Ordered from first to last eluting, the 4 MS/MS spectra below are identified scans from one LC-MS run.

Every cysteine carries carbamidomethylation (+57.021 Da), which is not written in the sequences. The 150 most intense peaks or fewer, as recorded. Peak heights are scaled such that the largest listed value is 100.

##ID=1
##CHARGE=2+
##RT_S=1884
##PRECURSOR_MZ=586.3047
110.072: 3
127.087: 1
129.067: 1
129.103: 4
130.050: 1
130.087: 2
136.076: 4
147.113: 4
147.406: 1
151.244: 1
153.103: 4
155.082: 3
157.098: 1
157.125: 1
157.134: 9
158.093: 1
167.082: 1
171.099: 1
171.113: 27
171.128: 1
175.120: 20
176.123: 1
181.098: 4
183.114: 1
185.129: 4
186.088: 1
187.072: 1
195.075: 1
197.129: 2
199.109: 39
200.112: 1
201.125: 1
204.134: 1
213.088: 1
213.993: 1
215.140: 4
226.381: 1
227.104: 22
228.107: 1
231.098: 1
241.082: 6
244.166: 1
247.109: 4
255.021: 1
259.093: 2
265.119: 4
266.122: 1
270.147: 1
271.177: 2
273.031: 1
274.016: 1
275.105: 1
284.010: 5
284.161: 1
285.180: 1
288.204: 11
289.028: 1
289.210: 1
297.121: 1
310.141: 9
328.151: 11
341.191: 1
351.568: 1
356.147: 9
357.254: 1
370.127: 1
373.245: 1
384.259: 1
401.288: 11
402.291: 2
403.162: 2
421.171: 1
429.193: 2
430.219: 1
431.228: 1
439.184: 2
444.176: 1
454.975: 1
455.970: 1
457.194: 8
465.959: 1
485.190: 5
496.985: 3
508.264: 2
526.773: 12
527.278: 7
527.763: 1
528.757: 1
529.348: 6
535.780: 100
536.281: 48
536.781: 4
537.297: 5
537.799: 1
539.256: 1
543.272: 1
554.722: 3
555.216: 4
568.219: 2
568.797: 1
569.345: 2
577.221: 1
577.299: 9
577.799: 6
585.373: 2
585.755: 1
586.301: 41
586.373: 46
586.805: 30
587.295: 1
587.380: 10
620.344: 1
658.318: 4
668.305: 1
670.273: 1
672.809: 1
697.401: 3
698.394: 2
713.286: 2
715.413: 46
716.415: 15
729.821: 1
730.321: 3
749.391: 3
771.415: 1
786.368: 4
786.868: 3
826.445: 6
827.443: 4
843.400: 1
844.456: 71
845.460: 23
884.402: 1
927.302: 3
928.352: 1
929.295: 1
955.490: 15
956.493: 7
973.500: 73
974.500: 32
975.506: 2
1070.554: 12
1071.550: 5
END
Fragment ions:
m/z 175.120: y1 +R
m/z 288.204: y2 +I
m/z 401.288: y3 +I
m/z 529.348: y4 +Q
m/z 715.413: y6 +EG
m/z 844.456: y7 +E
m/z 973.500: y8 +E
m/z 1070.554: y9 +P
m/z 535.780: y9++
m/z 199.109: b2 +TP
m/z 328.151: b3 +E
m/z 457.194: b4 +E
m/z 884.402: b8
m/z 158.093: y1-NH3
m/z 271.177: y2-NH3
m/z 384.259: y3-NH3
m/z 569.345: y5-NH3
m/z 697.401: y6-H2O
m/z 826.445: y7-H2O
m/z 955.490: y8-H2O
m/z 526.773: y9-H2O++
m/z 181.098: b2-H2O
m/z 310.141: b3-H2O
m/z 439.184: b4-H2O
m/z 171.113: a2
m/z 577.299: p-H2O++
m/z 586.301: p++
m/z 186.088: internal-GQ
m/z 187.072: internal-EG
m/z 227.104: internal-PE
m/z 231.098: internal-EE-CO
m/z 241.082: internal-EE-H2O
m/z 259.093: internal-EE
m/z 356.147: internal-PEE
m/z 444.176: internal-EEGQ
m/z 485.190: internal-PEEE
m/z 670.273: internal-PEEEGQ
m/z 176.123: y1 isotope
m/z 200.112: b2 isotope
m/z 228.107: internal-PE isotope
m/z 289.210: y2 isotope
m/z 402.291: y3 isotope
m/z 527.278: y9-H2O++ isotope
m/z 536.281: y9++ isotope
m/z 536.781: y9++ 2nd isotope
m/z 577.799: p-H2O++ isotope
m/z 586.805: p++ isotope
m/z 716.415: y6 isotope
m/z 827.443: y7-H2O isotope
m/z 845.460: y7 isotope
m/z 956.493: y8-H2O isotope
m/z 974.500: y8 isotope
m/z 975.506: y8 2nd isotope
m/z 1071.550: y9 isotope
Call: TPEEEGQIIR [firm, 99%]
Species: Homo sapiens

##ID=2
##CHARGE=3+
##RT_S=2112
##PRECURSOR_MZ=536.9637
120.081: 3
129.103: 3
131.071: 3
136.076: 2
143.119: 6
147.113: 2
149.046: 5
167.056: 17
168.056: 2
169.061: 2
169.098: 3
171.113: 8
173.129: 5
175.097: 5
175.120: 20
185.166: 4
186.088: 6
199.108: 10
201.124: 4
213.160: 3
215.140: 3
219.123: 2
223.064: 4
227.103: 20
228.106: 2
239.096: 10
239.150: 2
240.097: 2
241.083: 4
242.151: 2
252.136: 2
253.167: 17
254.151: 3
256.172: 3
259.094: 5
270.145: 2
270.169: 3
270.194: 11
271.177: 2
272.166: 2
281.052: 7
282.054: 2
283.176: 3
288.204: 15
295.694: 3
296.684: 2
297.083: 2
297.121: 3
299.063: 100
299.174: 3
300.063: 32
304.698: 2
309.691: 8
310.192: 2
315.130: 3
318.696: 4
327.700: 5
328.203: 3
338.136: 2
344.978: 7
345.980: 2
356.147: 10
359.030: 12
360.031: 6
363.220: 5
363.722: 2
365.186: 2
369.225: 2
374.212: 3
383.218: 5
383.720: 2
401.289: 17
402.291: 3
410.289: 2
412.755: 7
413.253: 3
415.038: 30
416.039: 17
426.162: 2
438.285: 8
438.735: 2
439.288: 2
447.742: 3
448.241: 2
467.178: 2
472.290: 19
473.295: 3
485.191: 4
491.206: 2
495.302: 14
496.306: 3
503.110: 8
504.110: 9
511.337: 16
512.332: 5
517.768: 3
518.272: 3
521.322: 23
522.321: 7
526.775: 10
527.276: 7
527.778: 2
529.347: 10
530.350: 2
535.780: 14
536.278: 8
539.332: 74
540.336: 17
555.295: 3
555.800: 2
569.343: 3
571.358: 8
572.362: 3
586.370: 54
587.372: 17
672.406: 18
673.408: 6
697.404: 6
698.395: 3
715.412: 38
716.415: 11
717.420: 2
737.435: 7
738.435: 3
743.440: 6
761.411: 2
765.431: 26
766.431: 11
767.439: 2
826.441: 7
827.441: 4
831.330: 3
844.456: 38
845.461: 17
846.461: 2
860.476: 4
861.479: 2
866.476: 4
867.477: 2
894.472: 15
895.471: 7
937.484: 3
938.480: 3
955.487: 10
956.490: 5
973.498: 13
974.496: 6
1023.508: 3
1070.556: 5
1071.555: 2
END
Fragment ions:
m/z 175.120: y1 +R
m/z 288.204: y2 +I
m/z 401.289: y3 +I
m/z 529.347: y4 +Q
m/z 586.370: y5 +G
m/z 715.412: y6 +E
m/z 844.456: y7 +E
m/z 973.498: y8 +E
m/z 1070.556: y9 +P
m/z 270.194: b2 +LR
m/z 438.285: b4 +PA
m/z 539.332: b5 +T
m/z 270.169: b5++
m/z 318.696: b6++ +P
m/z 765.431: b7 +E
m/z 383.218: b7++
m/z 894.472: b8 +E
m/z 447.742: b8++
m/z 1023.508: b9 +E
m/z 271.177: y2-NH3
m/z 511.337: y4-H2O
m/z 569.343: y5-NH3
m/z 697.404: y6-H2O
m/z 826.441: y7-H2O
m/z 955.487: y8-H2O
m/z 526.775: y9-H2O++
m/z 253.167: b2-NH3
m/z 521.322: b5-H2O
m/z 309.691: b6-H2O++
m/z 374.212: b7-H2O++
m/z 438.735: b8-H2O++
m/z 410.289: a4
m/z 737.435: a7
m/z 866.476: a8
m/z 169.098: internal-PA
m/z 171.113: internal-TP-CO
m/z 186.088: internal-GQ
m/z 199.108: internal-TP
m/z 227.103: internal-PE
m/z 241.083: internal-EE-H2O
m/z 242.151: internal-QI
m/z 252.136: internal-PAT-H2O
m/z 259.094: internal-EE
m/z 270.145: internal-PAT
m/z 297.121: internal-EGQ-H2O
m/z 299.174: internal-GQI
m/z 315.130: internal-EGQ
m/z 338.136: internal-PEE-H2O
m/z 356.147: internal-PEE
m/z 485.191: internal-PEEE
m/z 228.106: internal-PE isotope
m/z 310.192: b6-H2O++ isotope
m/z 383.720: b7++ isotope
m/z 402.291: y3 isotope
m/z 439.288: b4 isotope
m/z 448.241: b8++ isotope
m/z 522.321: b5-H2O isotope
m/z 527.276: y9-H2O++ isotope
m/z 527.778: y9-H2O++ 2nd isotope
m/z 530.350: y4 isotope
m/z 540.336: b5 isotope
m/z 587.372: y5 isotope
m/z 716.415: y6 isotope
m/z 717.420: y6 2nd isotope
m/z 738.435: a7 isotope
m/z 766.431: b7 isotope
m/z 767.439: b7 2nd isotope
m/z 827.441: y7-H2O isotope
m/z 845.461: y7 isotope
m/z 846.461: y7 2nd isotope
m/z 867.477: a8 isotope
m/z 895.471: b8 isotope
m/z 956.490: y8-H2O isotope
m/z 974.496: y8 isotope
m/z 1071.555: y9 isotope
Call: LRPATPEEEGQIIR [firm, 99%]
Species: Homo sapiens

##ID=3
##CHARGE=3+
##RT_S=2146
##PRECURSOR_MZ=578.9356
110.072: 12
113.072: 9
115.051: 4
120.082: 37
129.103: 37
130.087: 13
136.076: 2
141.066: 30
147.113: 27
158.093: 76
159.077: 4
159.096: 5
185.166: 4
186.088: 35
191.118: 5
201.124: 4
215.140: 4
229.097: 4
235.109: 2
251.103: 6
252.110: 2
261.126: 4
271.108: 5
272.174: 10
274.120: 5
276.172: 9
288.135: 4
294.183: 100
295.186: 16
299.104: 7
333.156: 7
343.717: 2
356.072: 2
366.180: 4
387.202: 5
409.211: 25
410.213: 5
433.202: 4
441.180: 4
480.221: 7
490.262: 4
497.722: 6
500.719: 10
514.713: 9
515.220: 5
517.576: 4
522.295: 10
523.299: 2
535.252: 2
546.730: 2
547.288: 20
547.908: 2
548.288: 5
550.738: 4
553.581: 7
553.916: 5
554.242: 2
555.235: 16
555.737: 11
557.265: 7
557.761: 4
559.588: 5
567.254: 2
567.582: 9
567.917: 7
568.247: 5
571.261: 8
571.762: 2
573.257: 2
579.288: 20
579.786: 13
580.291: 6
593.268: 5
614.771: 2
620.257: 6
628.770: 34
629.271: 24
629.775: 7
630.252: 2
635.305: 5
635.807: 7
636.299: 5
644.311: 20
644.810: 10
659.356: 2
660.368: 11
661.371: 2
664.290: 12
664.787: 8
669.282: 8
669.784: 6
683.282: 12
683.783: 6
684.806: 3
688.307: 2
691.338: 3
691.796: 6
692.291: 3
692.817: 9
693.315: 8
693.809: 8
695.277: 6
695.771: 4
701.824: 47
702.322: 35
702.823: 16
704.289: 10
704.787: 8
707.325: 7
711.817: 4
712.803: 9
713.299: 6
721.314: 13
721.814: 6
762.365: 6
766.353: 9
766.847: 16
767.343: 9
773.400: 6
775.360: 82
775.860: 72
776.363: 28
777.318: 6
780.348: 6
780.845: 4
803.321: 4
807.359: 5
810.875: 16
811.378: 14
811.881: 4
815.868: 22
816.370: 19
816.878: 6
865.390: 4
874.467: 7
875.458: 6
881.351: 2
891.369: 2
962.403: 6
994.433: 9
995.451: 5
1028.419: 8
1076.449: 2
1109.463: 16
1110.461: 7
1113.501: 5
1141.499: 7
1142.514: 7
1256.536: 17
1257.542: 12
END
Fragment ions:
m/z 147.113: y1 +K
m/z 294.183: y2 +F
m/z 409.211: y3 +D
m/z 522.295: y4 +I
m/z 659.356: y5 +H
m/z 773.400: y6 +N
m/z 387.202: y6++
m/z 644.311: y10++
m/z 701.824: y11++ +D
m/z 775.360: y12++ +F
m/z 810.875: y13++ +A
m/z 186.088: b2 +NA
m/z 333.156: b3 +F
m/z 962.403: b8
m/z 1076.449: b9 +N
m/z 721.314: b12++ +HID
m/z 129.103: y1-H2O
m/z 130.087: y1-NH3
m/z 276.172: y2-H2O
m/z 635.305: y10-H2O++
m/z 692.817: y11-H2O++
m/z 766.353: y12-H2O++
m/z 766.847: y12-NH3++
m/z 712.803: b12-NH3++
m/z 158.093: a2
m/z 573.257: p-NH3+++
m/z 252.110: internal-NH
m/z 366.180: internal-HID
m/z 480.221: internal-DNHI
m/z 515.220: internal-DENR
m/z 110.072: Imm-H
m/z 120.082: Imm-F
m/z 159.096: a2 isotope
m/z 295.186: y2 isotope
m/z 410.213: y3 isotope
m/z 523.299: y4 isotope
m/z 635.807: y10-H2O++ isotope
m/z 644.810: y10++ isotope
m/z 693.315: y11-H2O++ isotope
m/z 702.322: y11++ isotope
m/z 702.823: y11++ 2nd isotope
m/z 713.299: b12-NH3++ isotope
m/z 721.814: b12++ isotope
m/z 767.343: y12-NH3++ isotope
m/z 775.860: y12++ isotope
m/z 776.363: y12++ 2nd isotope
m/z 811.378: y13++ isotope
m/z 811.881: y13++ 2nd isotope
Call: NAFDENRDNHIDFK [firm, 99%]
Species: Homo sapiens

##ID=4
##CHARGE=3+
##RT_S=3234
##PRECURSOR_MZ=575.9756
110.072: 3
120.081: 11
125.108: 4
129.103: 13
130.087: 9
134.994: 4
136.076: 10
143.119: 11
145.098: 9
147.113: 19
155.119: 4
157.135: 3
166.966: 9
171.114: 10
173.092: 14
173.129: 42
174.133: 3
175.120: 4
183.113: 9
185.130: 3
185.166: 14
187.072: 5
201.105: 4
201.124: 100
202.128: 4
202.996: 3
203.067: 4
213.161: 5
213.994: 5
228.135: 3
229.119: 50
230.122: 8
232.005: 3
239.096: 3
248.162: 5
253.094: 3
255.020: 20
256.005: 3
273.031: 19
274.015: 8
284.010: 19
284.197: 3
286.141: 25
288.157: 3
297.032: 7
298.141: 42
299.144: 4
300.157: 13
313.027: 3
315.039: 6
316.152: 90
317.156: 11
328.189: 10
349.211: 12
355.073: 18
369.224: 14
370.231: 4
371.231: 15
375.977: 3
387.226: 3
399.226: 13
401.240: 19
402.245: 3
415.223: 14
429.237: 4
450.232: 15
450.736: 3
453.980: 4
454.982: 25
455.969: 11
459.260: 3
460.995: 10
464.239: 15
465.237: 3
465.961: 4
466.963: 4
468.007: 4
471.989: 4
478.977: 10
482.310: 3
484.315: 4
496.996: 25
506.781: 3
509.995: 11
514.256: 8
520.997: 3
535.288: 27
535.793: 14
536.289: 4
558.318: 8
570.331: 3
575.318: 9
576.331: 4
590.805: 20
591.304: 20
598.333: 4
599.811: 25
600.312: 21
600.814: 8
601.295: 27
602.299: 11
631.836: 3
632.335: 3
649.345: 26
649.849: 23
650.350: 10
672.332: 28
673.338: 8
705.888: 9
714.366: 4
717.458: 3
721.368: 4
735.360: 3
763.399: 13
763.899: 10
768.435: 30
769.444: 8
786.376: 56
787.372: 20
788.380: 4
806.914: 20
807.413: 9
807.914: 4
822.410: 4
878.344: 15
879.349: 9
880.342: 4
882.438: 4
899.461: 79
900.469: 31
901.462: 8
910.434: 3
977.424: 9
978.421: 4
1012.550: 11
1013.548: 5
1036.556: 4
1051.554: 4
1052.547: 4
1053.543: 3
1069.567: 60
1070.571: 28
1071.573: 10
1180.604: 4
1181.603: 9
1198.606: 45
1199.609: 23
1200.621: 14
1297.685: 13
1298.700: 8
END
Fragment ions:
m/z 147.113: y1 +K
m/z 248.162: y2 +T
m/z 349.211: y3 +T
m/z 464.239: y4 +D
m/z 601.295: y5 +H
m/z 672.332: y6 +A
m/z 786.376: y7 +N
m/z 899.461: y8 +L
m/z 450.232: y8++
m/z 1012.550: y9 +I
m/z 506.781: y9++
m/z 1069.567: y10 +G
m/z 535.288: y10++
m/z 1198.606: y11 +E
m/z 599.811: y11++
m/z 1297.685: y12 +V
m/z 649.345: y12++
m/z 705.888: y13++ +I
m/z 763.399: y14++ +D
m/z 806.914: y15++ +S
m/z 201.124: b2 +LS
m/z 316.152: b3 +D
m/z 429.237: b4 +I
m/z 714.366: b7 +VEG
m/z 631.836: b12++
m/z 129.103: y1-H2O
m/z 130.087: y1-NH3
m/z 882.438: y8-NH3
m/z 1051.554: y10-H2O
m/z 1052.547: y10-NH3
m/z 1180.604: y11-H2O
m/z 1181.603: y11-NH3
m/z 590.805: y11-H2O++
m/z 183.113: b2-H2O
m/z 298.141: b3-H2O
m/z 1036.556: b10-H2O
m/z 173.129: a2
m/z 288.157: a3
m/z 401.240: a4
m/z 143.119: internal-GI-CO
m/z 171.114: internal-GI
m/z 185.166: internal-IV-CO
m/z 187.072: internal-EG
m/z 203.067: internal-SD
m/z 213.161: internal-IV
m/z 228.135: internal-LN
m/z 229.119: internal-DI
m/z 253.094: internal-HD
m/z 284.197: internal-GIL
m/z 286.141: internal-VEG
m/z 300.157: internal-EGI
m/z 328.189: internal-DIV
m/z 399.226: internal-IVEG
m/z 415.223: internal-SDIV
m/z 110.072: Imm-H
m/z 174.133: a2 isotope
m/z 202.128: b2 isotope
m/z 230.122: internal-DI isotope
m/z 299.144: b3-H2O isotope
m/z 317.156: b3 isotope
m/z 402.245: a4 isotope
m/z 450.736: y8++ isotope
m/z 535.793: y10++ isotope
m/z 591.304: y11-H2O++ isotope
m/z 600.312: y11++ isotope
m/z 600.814: y11++ 2nd isotope
m/z 602.299: y5 isotope
m/z 632.335: b12++ isotope
m/z 649.849: y12++ isotope
m/z 650.350: y12++ 2nd isotope
m/z 673.338: y6 isotope
m/z 763.899: y14++ isotope
m/z 807.413: y15++ isotope
m/z 807.914: y15++ 2nd isotope
m/z 900.469: y8 isotope
m/z 1013.548: y9 isotope
m/z 1053.543: y10-NH3 isotope
m/z 1070.571: y10 isotope
m/z 1071.573: y10 2nd isotope
m/z 1199.609: y11 isotope
m/z 1200.621: y11 2nd isotope
Call: LSDIVEGILNAHDTTK [firm, 99%]
Species: Homo sapiens

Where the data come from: The sample was prepared from Homo sapiens. The data were collected using HCD fragmentation.